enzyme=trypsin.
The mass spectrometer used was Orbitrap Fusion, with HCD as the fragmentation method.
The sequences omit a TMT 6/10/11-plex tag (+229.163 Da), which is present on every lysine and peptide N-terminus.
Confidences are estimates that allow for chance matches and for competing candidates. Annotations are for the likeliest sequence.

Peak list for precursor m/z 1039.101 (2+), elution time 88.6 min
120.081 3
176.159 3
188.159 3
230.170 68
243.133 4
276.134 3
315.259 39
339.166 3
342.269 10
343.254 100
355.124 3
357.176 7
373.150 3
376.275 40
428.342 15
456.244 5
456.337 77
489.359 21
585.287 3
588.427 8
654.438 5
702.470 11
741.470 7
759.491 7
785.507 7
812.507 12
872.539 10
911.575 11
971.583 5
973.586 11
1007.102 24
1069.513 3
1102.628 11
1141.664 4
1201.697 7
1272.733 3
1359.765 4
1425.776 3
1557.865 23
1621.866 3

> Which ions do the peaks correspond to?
{"376.275": "y(1) +K", "489.359": "y(2) +I", "588.427": "y(3) +V", "702.470": "y(4) +N", "1621.866": "y(13)", "343.254": "b(1) +I", "456.337": "b(2) +I", "654.438": "b(4) +PT", "741.470": "b(5) +S", "812.507": "b(6) +A", "911.575": "b(7) +V", "1141.664": "b(9) +ET", "785.507": "y(5)-CH4SO", "872.539": "y(6)-CH4SO", "973.586": "y(7)-CH4SO", "1102.628": "y(8)-CH4SO", "1201.697": "y(9)-CH4SO", "1272.733": "y(10)-CH4SO", "1359.765": "y(11)-CH4SO", "1557.865": "y(13)-CH4SO", "1425.776": "b(12)-CH4SO", "315.259": "a(1)", "428.342": "a(2)", "1007.102": "p-CH4SO++", "357.176": "int. PTSA", "456.244": "int. PTSAV", "585.287": "int. PTSAVE", "230.170": "cleaved tag"}

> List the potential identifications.
IIPTSAVETSM(ox)NVIK 99%

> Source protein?
Titin (sls, Q9I7U4), residues 7322 to 7336.